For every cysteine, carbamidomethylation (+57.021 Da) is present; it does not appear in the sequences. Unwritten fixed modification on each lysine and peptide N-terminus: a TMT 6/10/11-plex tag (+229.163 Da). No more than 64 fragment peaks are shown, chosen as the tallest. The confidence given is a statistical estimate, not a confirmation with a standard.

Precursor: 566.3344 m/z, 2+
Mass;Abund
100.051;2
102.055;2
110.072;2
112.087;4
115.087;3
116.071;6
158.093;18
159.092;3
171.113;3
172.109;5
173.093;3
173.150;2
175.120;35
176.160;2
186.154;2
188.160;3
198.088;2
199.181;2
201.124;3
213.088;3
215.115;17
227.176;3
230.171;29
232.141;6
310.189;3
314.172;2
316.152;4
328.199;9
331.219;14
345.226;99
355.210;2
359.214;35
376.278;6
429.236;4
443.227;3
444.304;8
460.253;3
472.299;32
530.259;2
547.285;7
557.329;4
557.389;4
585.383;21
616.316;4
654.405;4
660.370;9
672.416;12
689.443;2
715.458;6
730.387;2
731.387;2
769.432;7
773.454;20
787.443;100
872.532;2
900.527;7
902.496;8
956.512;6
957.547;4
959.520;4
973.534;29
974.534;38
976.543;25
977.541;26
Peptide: ELLSDLGR (prob. 99%)
PTMs: only the fixed ones
Molecular formula: C46[13C]4H87N12[15N]O16
Monoisotopic mass: 1130.6498 Da
Precursor error: +3.9 ppm
Explained intensity: 72%
Bond coverage: 7 of 7
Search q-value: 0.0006
Protein: Aminotransferase class I and II (Dhaf_2948, B8FYP8)
Protein positions: 21-28
Organism: Desulfitobacterium hafniense
Precursor neutral mass: 1130.654 Da
Cleavage: one end was not made by the enzyme
Matched peaks:
- b5, 787.443
- y3, 345.226
- y1, 175.120
- b1, 359.214
- b2, 472.299
- cleaved tag, 230.171
- b3, 585.383
- y7, 773.454
- y1-17, 158.093
- y2-17, 215.115
- a1, 331.219
- b4, 672.416
- y3-17, 328.199
- y6, 660.370
- a2, 444.304
- y5, 547.285
- b5-18, 769.432
- b6, 900.527
- y2, 232.141
- b7, 957.547
- immonium R-17, 112.087
- p-18^2+, 557.329
- int LSD, 316.152
- b4-18, 654.405
- a3, 557.389
- int LLSD, 429.236
- y4-17, 443.227
- y4, 460.253
- int LL, 227.176
- int LG, 171.113
- int LS, 201.124
- int LL-28, 199.181
- a6, 872.532
- y5-17, 530.259
- immonium E, 102.055

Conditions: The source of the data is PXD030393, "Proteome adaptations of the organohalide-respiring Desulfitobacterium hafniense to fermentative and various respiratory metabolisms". This one is from Desulfitobacterium hafniense DCB-2. Digest: trypsin. Setup: Orbitrap Fusion Lumos, HCD.